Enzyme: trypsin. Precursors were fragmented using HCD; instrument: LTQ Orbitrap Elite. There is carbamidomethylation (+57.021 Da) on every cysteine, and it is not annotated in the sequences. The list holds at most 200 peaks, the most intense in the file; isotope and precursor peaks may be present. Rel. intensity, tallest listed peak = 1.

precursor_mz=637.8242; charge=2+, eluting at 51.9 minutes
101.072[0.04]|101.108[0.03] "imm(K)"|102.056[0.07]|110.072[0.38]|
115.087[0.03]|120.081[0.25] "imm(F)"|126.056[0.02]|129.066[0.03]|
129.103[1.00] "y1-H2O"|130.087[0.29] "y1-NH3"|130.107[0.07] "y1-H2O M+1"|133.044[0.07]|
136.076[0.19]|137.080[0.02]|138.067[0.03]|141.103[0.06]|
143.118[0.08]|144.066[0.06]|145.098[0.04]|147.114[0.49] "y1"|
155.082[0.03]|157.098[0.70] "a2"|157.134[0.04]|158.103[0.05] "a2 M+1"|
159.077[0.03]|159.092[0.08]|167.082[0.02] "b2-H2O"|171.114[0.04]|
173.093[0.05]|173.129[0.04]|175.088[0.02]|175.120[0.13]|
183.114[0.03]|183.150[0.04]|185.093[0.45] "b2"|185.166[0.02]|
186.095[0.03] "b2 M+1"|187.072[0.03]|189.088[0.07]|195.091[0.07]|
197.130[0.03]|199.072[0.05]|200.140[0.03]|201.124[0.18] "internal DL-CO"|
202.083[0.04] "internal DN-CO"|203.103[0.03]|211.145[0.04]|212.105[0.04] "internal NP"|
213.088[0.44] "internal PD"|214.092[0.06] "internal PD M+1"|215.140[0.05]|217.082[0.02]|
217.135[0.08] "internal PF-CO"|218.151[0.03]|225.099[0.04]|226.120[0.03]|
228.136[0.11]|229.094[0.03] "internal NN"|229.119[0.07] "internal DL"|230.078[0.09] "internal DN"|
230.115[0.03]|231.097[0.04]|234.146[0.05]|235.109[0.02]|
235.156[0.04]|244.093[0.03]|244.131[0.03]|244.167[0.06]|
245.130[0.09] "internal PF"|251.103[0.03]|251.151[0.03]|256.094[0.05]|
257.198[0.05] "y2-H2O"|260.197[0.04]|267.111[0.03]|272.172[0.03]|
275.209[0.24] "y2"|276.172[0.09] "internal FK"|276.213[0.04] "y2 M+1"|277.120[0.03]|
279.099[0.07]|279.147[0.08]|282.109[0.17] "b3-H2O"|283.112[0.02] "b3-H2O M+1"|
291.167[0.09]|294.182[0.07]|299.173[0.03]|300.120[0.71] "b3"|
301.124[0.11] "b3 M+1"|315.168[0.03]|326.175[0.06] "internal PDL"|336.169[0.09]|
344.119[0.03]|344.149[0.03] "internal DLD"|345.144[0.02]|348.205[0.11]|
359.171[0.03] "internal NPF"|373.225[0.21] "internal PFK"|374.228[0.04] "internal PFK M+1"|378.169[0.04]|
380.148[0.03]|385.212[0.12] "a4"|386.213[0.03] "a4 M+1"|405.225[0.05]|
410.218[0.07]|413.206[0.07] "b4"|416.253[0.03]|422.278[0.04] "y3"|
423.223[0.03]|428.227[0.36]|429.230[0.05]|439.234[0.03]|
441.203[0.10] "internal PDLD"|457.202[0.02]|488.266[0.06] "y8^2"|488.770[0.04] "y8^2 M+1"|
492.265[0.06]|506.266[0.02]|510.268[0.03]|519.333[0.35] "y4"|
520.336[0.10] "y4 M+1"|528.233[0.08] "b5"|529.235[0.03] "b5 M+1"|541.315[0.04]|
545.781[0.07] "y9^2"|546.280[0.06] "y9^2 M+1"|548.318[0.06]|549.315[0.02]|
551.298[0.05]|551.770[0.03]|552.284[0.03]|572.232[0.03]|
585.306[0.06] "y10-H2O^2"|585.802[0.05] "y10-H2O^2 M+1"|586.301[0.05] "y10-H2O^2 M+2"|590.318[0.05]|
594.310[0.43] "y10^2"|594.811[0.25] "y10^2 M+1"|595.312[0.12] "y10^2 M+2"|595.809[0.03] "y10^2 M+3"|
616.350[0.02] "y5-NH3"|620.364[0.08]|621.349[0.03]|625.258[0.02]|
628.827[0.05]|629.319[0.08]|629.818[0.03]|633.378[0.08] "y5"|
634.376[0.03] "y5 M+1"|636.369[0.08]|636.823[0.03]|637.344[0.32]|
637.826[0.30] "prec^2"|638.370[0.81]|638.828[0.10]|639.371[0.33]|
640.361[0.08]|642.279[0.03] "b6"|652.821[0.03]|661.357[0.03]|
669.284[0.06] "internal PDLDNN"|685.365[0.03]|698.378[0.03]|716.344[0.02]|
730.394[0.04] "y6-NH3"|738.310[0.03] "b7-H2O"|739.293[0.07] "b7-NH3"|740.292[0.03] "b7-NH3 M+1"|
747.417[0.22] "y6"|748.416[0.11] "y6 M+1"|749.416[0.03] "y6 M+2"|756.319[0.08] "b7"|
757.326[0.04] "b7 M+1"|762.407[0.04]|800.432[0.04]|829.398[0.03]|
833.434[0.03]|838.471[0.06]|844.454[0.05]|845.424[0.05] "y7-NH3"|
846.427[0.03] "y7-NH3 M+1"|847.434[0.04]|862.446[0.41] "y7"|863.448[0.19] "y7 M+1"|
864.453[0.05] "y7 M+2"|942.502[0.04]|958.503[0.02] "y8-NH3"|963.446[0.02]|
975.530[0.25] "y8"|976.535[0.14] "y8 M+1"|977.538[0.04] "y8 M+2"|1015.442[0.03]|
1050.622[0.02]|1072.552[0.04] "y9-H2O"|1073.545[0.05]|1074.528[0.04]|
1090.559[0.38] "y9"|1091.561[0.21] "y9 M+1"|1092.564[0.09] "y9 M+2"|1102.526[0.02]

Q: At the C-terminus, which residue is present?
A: K = lysine.

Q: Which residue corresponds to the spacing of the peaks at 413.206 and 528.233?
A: The gap amounts to 115.027; the matching residue is aspartate (D) at residue mass 115.027.

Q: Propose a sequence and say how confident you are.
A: SPDLDNNPFKK, 0.99